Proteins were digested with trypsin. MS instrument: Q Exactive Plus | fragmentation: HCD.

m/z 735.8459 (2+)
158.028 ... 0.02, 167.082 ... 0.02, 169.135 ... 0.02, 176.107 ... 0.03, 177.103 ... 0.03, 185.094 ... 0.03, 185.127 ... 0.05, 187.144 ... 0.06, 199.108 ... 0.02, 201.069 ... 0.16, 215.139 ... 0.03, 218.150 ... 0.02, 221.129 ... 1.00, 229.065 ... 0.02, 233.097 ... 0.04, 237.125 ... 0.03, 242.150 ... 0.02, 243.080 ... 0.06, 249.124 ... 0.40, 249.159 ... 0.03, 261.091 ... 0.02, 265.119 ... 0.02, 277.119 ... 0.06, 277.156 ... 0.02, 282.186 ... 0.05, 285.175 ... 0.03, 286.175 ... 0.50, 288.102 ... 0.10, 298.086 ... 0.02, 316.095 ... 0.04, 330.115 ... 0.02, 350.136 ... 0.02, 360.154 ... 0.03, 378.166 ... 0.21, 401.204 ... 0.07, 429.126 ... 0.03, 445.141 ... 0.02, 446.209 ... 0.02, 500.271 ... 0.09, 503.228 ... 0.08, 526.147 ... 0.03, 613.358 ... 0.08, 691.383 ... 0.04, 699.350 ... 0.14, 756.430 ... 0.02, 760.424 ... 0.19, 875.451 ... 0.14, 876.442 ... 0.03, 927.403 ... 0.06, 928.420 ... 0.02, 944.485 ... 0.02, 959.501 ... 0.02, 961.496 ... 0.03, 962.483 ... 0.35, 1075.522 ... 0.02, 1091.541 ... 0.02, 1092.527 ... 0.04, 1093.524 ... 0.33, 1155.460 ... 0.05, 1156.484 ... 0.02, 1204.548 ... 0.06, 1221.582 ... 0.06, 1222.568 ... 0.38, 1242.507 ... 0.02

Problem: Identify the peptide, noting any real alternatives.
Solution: TFEMSDFIVDTR(+10.01) [99%]

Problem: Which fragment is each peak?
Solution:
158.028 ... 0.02 ?, 167.082 ... 0.02 ?, 169.135 ... 0.02 ?, 176.107 ... 0.03 ?, 177.103 ... 0.03 ?, 185.094 ... 0.03 ?, 185.127 ... 0.05 y1, 187.144 ... 0.06 ?, 199.108 ... 0.02 ?, 201.069 ... 0.16 ?, 215.139 ... 0.03 ?, 218.150 ... 0.02 ?, 221.129 ... 1.00 a2, 229.065 ... 0.02 ?, 233.097 ... 0.04 EM-CO internal, 237.125 ... 0.03 ?, 242.150 ... 0.02 ?, 243.080 ... 0.06 EM-H2O internal, 249.124 ... 0.40 b2, 249.159 ... 0.03 ?, 261.091 ... 0.02 EM internal, 265.119 ... 0.02 ?, 277.119 ... 0.06 FE internal, 277.156 ... 0.02 ?, 282.186 ... 0.05 ?, 285.175 ... 0.03 ?, 286.175 ... 0.50 y2, 288.102 ... 0.10 ?, 298.086 ... 0.02 ?, 316.095 ... 0.04 ?, 330.115 ... 0.02 ?, 350.136 ... 0.02 SDF internal, 360.154 ... 0.03 b3-H2O, 378.166 ... 0.21 b3, 401.204 ... 0.07 y3, 429.126 ... 0.03 ?, 445.141 ... 0.02 ?, 446.209 ... 0.02 ?, 500.271 ... 0.09 y4, 503.228 ... 0.08 ?, 526.147 ... 0.03 ?, 613.358 ... 0.08 y5, 691.383 ... 0.04 ?, 699.350 ... 0.14 ?, 756.430 ... 0.02 ?, 760.424 ... 0.19 y6, 875.451 ... 0.14 y7, 876.442 ... 0.03 ?, 927.403 ... 0.06 ?, 928.420 ... 0.02 ?, 944.485 ... 0.02 ?, 959.501 ... 0.02 ?, 961.496 ... 0.03 ?, 962.483 ... 0.35 y8, 1075.522 ... 0.02 y9-H2O, 1091.541 ... 0.02 ?, 1092.527 ... 0.04 ?, 1093.524 ... 0.33 y9, 1155.460 ... 0.05 ?, 1156.484 ... 0.02 ?, 1204.548 ... 0.06 y10-H2O, 1221.582 ... 0.06 ?, 1222.568 ... 0.38 y10, 1242.507 ... 0.02 ?